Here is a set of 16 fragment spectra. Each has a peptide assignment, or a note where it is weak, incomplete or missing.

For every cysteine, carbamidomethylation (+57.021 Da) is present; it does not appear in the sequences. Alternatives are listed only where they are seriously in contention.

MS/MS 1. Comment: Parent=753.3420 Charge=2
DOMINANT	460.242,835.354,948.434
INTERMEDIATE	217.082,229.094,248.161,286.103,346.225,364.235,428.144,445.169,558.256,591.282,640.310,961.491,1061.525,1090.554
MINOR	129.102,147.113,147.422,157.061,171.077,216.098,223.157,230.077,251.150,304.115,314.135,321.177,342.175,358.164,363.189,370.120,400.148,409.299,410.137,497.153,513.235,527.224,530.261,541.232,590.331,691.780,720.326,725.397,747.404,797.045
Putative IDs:
#1 TDNNLLDEMPDTK - 0.99
Fragment ions: 147.113 is y1, 248.161 is y2, 363.189 is y3, 460.242 is y4, 591.282 is y5, 720.326 is y6, 835.354 is y7, 948.434 is y8, 1061.525 is y9, 217.082 is b2, 445.169 is b4, 558.256 is b5, 129.102 is y1-H2O, 428.144 is b4-NH3, 541.232 is b5-NH3, 530.261 is a5, 229.094 is int NN, 230.077 is int DN, 314.135 is int PDT, 342.175 is int NNL, 358.164 is int LDE

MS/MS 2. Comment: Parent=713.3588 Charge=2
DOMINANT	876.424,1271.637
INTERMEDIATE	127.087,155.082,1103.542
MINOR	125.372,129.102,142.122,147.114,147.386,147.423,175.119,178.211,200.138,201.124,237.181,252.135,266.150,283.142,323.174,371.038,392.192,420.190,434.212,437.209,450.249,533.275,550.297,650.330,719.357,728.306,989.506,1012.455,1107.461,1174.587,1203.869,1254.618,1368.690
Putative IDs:
#1 GPPANLPEAEQFR - 0.99
Fragment ions: 175.119 is y1, 450.249 is y3, 650.330 is y5, 876.424 is y7, 989.506 is y8, 1103.542 is y9, 1174.587 is y10, 1271.637 is y11, 1368.690 is y12, 155.082 is b2, 252.135 is b3, 323.174 is b4, 437.209 is b5, 550.297 is b6, 1254.618 is y11-NH3, 420.190 is b5-NH3, 533.275 is b6-NH3, 127.087 is a2, 266.150 is int PPA, 283.142 is int PAN

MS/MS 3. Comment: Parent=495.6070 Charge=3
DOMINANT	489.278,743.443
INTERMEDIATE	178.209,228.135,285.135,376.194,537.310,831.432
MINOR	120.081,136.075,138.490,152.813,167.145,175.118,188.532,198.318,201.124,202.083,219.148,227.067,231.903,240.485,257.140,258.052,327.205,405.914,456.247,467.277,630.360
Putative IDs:
#1 EVINVVDNIINSR - 0.90
Fragment ions: 175.118 is y1, 376.194 is y3, 489.278 is y4, 831.432 is y7, 456.247 is b4, 201.124 is a2, 202.083 is int NS, 228.135 is int IN, 327.205 is int VIN

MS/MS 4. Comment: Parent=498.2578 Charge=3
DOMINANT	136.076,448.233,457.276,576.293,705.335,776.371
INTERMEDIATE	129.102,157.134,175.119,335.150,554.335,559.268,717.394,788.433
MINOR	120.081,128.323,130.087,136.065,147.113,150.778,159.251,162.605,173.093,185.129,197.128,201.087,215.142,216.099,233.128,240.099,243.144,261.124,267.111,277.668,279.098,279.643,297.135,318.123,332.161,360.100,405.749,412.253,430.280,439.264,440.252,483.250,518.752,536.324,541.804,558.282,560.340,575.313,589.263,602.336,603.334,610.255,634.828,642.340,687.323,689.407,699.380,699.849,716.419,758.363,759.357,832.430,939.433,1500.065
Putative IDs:
#1 KNTIPYAEQLCR - 0.99
Fragment ions: 175.119 is y1, 335.150 is y2, 448.233 is y3, 576.293 is y4, 705.335 is y5, 776.371 is y6, 939.433 is y7, 518.752 is y8(2+), 243.144 is b2, 457.276 is b4, 554.335 is b5, 277.668 is b5(2+), 717.394 is b6, 788.433 is b7, 318.123 is y2-NH3, 558.282 is y4-H2O, 559.268 is y4-NH3, 687.323 is y5-H2O, 758.363 is y6-H2O, 439.264 is b4-H2O, 440.252 is b4-NH3, 536.324 is b5-H2O, 699.380 is b6-H2O, 173.093 is int AE-CO, 201.087 is int AE, 216.099 is int NT, 233.128 is int PY-CO, 261.124 is int PY, 332.161 is int PYA, 589.263 is int PYAEQ, 136.076 is imm. Y

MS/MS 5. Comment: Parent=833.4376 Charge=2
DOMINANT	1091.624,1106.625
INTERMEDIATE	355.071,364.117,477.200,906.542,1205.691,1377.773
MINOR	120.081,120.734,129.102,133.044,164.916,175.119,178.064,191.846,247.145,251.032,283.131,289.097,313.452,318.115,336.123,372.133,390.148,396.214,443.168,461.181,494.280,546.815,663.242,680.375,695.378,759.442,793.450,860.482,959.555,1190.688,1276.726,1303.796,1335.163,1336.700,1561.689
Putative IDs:
#1 CQTAVFVTSLAALER - 0.99
Fragment ions: 175.119 is y1, 759.442 is y7, 860.482 is y8, 959.555 is y9, 1106.625 is y10, 1205.691 is y11, 1276.726 is y12, 1377.773 is y13, 289.097 is b2, 390.148 is b3, 461.181 is b4, 372.133 is b3-H2O, 443.168 is b4-H2O, 133.044 is a1, 120.081 is imm. F

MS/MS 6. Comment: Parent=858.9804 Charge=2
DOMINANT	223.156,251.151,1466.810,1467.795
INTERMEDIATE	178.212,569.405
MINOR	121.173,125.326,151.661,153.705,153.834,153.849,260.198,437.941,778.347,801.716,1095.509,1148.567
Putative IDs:
#1 HLPEVENSLEPVLLK - 0.60
#2 other - 0.40
Fragment ions: 260.198 is y2, 569.405 is y5, 1466.810 is y13, 251.151 is b2, 1148.567 is b10, 223.156 is a2

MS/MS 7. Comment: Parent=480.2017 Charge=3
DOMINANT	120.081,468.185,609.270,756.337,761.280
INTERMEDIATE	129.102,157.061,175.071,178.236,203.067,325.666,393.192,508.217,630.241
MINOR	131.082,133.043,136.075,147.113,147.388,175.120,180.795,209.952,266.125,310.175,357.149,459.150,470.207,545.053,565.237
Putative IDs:
#1 DSHQPIMCCYK - 0.99
Fragment ions: 147.113 is y1, 310.175 is y2, 470.207 is y3, 630.241 is y4, 761.280 is y5, 203.067 is b2, 468.185 is b4, 565.237 is b5, 129.102 is y1-H2O, 175.071 is a2, 133.043 is imm. C(cam), 136.075 is imm. Y

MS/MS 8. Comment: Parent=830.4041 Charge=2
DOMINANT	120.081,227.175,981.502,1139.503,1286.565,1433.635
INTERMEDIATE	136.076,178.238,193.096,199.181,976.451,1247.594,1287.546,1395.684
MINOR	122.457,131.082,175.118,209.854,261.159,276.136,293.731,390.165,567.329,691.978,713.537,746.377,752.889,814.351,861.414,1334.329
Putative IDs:
#1 ILFFYDDQQDLSR - 0.99
Fragment ions: 175.118 is y1, 746.377 is y6, 861.414 is y7, 976.451 is y8, 1139.503 is y9, 1286.565 is y10, 1433.635 is y11, 227.175 is b2, 199.181 is a2, 261.159 is int LF, 120.081 is imm. F, 136.076 is imm. Y

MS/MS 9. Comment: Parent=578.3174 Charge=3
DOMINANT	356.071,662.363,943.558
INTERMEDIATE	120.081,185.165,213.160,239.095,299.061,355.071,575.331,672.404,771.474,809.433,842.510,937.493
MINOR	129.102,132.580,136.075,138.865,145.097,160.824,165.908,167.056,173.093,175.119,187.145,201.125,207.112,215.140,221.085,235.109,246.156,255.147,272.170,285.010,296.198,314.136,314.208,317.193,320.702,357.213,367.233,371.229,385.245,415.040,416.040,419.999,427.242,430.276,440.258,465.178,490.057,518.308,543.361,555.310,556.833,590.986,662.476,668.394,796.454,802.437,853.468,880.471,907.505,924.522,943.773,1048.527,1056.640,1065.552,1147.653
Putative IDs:
#1 LKDPTLQGAFSGVFPR - 0.99
Fragment ions: 175.119 is y1, 272.170 is y2, 518.308 is y4, 575.331 is y5, 662.363 is y6, 809.433 is y7, 880.471 is y8, 937.493 is y9, 1065.552 is y10, 357.213 is b3, 555.310 is b5, 668.394 is b6, 796.454 is b7, 853.468 is b8, 427.242 is b8(2+), 924.522 is b9, 255.147 is y2-NH3, 1048.527 is y10-NH3, 907.505 is b9-NH3, 314.136 is int DPT, 120.081 is imm. F

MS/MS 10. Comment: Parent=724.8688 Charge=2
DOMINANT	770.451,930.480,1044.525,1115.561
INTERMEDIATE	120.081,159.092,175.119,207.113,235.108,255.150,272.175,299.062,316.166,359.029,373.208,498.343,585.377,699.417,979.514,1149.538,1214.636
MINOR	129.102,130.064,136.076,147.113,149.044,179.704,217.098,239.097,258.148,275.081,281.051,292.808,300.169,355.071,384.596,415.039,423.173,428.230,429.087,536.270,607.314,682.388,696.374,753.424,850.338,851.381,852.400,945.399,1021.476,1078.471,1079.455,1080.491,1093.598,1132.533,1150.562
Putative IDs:
#1 FSVANCANSPLIR - 0.99
Fragment ions: 175.119 is y1, 498.343 is y4, 585.377 is y5, 699.417 is y6, 770.451 is y7, 930.480 is y8, 1044.525 is y9, 1115.561 is y10, 1214.636 is y11, 235.108 is b2, 682.388 is y6-NH3, 753.424 is y7-NH3, 217.098 is b2-H2O, 316.166 is b3-H2O, 207.113 is a2, 258.148 is int SVA, 275.081 is int NC, 120.081 is imm. F

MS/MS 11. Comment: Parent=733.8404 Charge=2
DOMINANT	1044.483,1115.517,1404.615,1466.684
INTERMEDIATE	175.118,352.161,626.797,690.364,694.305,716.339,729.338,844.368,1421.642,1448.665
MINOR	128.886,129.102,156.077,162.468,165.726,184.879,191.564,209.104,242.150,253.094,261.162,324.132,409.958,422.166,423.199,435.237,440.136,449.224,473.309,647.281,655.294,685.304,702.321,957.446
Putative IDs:
#1 VDHASLDYMPYR - 0.99
Fragment ions: 175.118 is y1, 435.237 is y3, 729.338 is y5, 844.368 is y6, 957.446 is y7, 1044.483 is y8, 1115.517 is y9, 626.797 is y10(2+), 352.161 is b3, 423.199 is b4, 209.104 is int HA, 253.094 is int DH, 324.132 is int DHA

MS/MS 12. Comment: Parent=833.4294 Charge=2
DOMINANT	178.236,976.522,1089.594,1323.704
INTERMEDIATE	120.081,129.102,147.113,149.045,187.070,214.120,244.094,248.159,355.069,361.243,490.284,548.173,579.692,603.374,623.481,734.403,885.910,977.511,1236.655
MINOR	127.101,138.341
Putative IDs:
#1 VGGESFLNQMLELTK - 0.99
Fragment ions: 147.113 is y1, 248.159 is y2, 361.243 is y3, 490.284 is y4, 603.374 is y5, 734.403 is y6, 976.522 is y8, 1089.594 is y9, 1236.655 is y10, 1323.704 is y11, 214.120 is b3, 129.102 is a2, 187.070 is int GE, 244.094 is int GGE, 120.081 is imm. F

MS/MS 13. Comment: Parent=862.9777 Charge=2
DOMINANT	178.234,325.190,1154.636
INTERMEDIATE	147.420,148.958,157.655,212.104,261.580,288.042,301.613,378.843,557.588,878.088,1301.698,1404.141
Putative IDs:
#1 NPLVFPPLLDIETEK - 0.90
Fragment ions: 1154.636 is y10, 1301.698 is y11, 212.104 is b2, 325.190 is b3

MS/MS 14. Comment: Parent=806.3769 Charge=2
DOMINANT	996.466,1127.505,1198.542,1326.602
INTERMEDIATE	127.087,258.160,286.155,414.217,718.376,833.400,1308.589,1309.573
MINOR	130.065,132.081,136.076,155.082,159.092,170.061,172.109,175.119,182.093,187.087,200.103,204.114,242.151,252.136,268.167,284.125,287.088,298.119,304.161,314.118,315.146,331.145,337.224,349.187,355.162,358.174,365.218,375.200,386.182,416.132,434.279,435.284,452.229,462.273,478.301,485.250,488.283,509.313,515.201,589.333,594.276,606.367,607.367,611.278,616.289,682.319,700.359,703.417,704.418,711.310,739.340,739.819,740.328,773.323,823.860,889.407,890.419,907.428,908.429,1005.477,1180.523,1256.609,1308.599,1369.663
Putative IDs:
#1 VWQAMYDETLAER - 0.99
Fragment ions: 175.119 is y1, 304.161 is y2, 375.200 is y3, 488.283 is y4, 589.333 is y5, 718.376 is y6, 833.400 is y7, 996.466 is y8, 1127.505 is y9, 1198.542 is y10, 1326.602 is y11, 286.155 is b2, 414.217 is b3, 485.250 is b4, 616.289 is b5, 1308.589 is b11, 358.174 is y3-NH3, 700.359 is y6-H2O, 1180.523 is y10-H2O, 1309.573 is y11-NH3, 258.160 is a2, 172.109 is int QA-CO, 200.103 is int QA, 315.146 is int WQ, 331.145 is int QAM, 386.182 is int WQA, 136.076 is imm. Y, 159.092 is imm. W

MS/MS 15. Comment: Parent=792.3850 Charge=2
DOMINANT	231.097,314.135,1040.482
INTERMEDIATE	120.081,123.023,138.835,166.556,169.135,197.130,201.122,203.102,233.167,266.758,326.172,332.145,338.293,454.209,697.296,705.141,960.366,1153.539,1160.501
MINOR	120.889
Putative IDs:
#1 TETVLTELNECFK - 0.99
Fragment ions: 454.209 is y3, 697.296 is y5, 1040.482 is y8, 1153.539 is y9, 231.097 is b2, 332.145 is b3, 314.135 is b3-H2O, 203.102 is a2, 201.122 is int TV, 120.081 is imm. F

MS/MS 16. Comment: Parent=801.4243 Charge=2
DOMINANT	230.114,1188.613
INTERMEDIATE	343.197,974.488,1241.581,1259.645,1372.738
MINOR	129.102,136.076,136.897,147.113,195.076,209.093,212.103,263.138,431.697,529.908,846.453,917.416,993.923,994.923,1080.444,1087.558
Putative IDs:
#1 TQLATLENENEVLK - 0.90
Fragment ions: 147.113 is y1, 974.488 is y8, 1087.558 is y9, 1188.613 is y10, 1259.645 is y11, 1372.738 is y12, 230.114 is b2, 343.197 is b3, 129.102 is y1-H2O, 212.103 is b2-H2O

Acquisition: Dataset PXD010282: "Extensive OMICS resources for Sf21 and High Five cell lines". The study's record names Spodoptera frugiperda and Trichoplusia ni. The proteins had been digested by trypsin. Processing: isotope clusters collapsed and converted to charge 1; other peaks left as measured.